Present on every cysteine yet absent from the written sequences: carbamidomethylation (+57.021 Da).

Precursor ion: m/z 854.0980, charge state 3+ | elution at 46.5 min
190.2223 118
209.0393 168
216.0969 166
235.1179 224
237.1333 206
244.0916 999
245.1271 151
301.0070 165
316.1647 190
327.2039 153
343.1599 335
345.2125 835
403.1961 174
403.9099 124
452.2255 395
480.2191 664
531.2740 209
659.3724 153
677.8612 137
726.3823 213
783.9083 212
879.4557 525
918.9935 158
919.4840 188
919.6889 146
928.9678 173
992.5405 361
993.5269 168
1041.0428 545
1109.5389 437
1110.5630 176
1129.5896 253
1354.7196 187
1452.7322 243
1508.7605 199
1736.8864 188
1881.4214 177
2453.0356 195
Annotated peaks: 345.2125 y3 +PTK; 531.2740 y5 +GE; 659.3724 y6 +K; 879.4557 y8 +GY; 992.5405 y9 +L; 1129.5896 y10 +H; 1354.7196 y12 +PQ; 677.8612 y12 2+; 726.3823 y13 2+ +P; 1508.7605 y14 +G; 918.9935 y18 2+; 1041.0428 y20 2+ +PF; 244.0916 b2 +NE; 343.1599 b3 +V; 480.2191 b4 +H; 1109.5389 b11; 327.2039 y3-H2O; 216.0969 a2; 452.2255 a4; 235.1179 HP internal; 237.1333 VH internal; 245.1271 PF internal; 316.1647 PFA internal; 403.1961 PFAS internal
Interpretation: NEVHPFASIGGPPQHLGYKGEPTK
Posterior probability: 99%
Alternatives: none
Mods: none
Elemental formula: C116H174N32O34
Calculated monoisotopic mass: 2559.2870 Da
Explained intensity: 76%
Species: Nitrospira moscoviensis
Precursor neutral mass: 2559.272 Da

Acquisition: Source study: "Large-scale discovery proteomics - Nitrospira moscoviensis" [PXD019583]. Species of origin: Nitrospira moscoviensis. Enzyme: trypsin. Note that the instrument was Q Exactive.